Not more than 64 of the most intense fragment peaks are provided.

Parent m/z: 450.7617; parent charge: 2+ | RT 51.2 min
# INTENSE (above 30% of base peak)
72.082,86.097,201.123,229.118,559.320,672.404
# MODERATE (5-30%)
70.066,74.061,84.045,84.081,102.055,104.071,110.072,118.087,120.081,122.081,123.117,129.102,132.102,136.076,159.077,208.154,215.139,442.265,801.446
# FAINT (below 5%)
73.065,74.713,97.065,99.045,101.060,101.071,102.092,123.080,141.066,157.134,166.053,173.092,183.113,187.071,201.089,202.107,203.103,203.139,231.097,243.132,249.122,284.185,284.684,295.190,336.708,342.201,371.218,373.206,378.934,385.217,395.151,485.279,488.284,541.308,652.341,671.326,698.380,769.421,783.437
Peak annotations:
y1	132.10
y2	203.14
y4	488.28
y5	559.32
y6	672.40
y6^2	336.71
y7	801.45
b2	229.12
b3	342.20
b6	698.38
b7	769.42
b7^2	385.22
y5-H2O	541.31
y7-H2O	783.44
a2	201.12
int(EA-CO)	173.09
int(EA)	201.09
immonium V	72.08
immonium E-H2O	84.05
immonium L/I	86.10
immonium E	102.06
Ranking: {"VEIAREAL": "almost certain"}
Modified residues: none | Elemental formula: C39H69N11O13 | Mass error: +1.3 ppm | Explained intensity: 70% | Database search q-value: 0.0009 | Protein match: DnaJ homolog subfamily B member 14 (DNAJB14, Q8TBM8) | Location: 12-19 | Species: Homo sapiens | Observed mass: 899.509 Da | Order not fixed by the main ion series: R5-E6

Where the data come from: The sample comes from Homo sapiens. Proteolytic digestion was not part of the sample preparation. The mass spectrometer used was Q Exactive, with HCD as the fragmentation method.